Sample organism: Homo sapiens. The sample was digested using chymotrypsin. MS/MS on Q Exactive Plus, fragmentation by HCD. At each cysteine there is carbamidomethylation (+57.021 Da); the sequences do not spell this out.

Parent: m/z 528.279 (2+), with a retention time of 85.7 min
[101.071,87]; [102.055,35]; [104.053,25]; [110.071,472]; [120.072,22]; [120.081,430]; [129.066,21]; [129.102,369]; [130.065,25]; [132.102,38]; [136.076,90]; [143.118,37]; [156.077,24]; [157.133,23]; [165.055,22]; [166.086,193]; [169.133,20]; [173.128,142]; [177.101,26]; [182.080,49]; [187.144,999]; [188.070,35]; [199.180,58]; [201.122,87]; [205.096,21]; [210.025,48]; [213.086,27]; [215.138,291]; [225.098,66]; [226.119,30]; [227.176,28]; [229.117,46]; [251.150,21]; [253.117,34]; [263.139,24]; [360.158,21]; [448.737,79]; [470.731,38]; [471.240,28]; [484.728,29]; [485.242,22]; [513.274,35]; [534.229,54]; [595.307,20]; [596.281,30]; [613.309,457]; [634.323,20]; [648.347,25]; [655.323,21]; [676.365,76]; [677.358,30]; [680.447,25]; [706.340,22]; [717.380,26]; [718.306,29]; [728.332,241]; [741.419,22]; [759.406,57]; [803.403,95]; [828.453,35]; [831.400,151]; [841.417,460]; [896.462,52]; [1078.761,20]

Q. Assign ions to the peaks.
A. 166.086 y1; 613.309 y4; 728.332 y5; 841.417 y6; 215.138 b2; 596.281 y4-NH3; 187.144 a2; 199.180 int LL-CO; 201.122 int LD-CO; 227.176 int LL; 229.117 int LD; 513.274 int LDQR; 101.071 imm(Q); 120.081 imm(F); 136.076 imm(Y)

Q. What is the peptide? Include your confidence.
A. TLLDQRYF (99%)